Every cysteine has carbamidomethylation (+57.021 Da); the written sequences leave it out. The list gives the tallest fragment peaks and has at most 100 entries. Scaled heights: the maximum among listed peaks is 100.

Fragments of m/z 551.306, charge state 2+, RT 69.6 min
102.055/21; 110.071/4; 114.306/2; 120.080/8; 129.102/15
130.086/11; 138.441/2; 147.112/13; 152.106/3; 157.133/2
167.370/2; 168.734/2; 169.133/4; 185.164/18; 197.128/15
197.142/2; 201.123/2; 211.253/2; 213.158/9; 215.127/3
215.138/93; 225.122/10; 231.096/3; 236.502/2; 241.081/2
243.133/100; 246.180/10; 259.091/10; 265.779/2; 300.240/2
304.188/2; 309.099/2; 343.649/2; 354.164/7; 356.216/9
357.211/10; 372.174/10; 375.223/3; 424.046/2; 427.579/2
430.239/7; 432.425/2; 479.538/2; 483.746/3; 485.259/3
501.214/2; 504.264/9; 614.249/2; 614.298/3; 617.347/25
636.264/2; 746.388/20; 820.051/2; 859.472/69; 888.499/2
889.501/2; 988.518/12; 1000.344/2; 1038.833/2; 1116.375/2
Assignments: y1 147.112, y2 246.180, y3 375.223, y4 504.264, y5 617.347, y6 746.388, y7 859.472, y7++ 430.239, y8 988.518, b2 243.133, b3 356.216, b4 485.259, y1-H2O 129.102, y1-NH3 130.086, y3-H2O 357.211, b2-H2O 225.122, a2 215.138, int. EE-CO 231.096, int. EE-H2O 241.081, int. EE 259.091, int. ELE-H2O 354.164, int. ELE 372.174, int. EIEE 501.214, imm E 102.055
Sequences that fit:
* LELEIEEVK (prob. 0.99)
PTMs: none; Calculated monoisotopic mass: 1100.5965 Da; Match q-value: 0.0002; Stretches of unproven order: none

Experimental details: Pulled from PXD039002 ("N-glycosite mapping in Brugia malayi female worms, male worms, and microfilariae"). Sample source (organism): Brugia malayi. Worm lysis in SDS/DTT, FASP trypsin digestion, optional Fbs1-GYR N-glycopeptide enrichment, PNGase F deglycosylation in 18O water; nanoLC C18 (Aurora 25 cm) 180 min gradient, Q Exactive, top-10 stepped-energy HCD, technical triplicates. Experimental condition: material: whole worms; time: adult female; treatment: PNGase F deglycosylation in 18O water; extract: total tryptic peptides (no enrichment). The protease here was trypsin. Instrument: Q Exactive, HCD.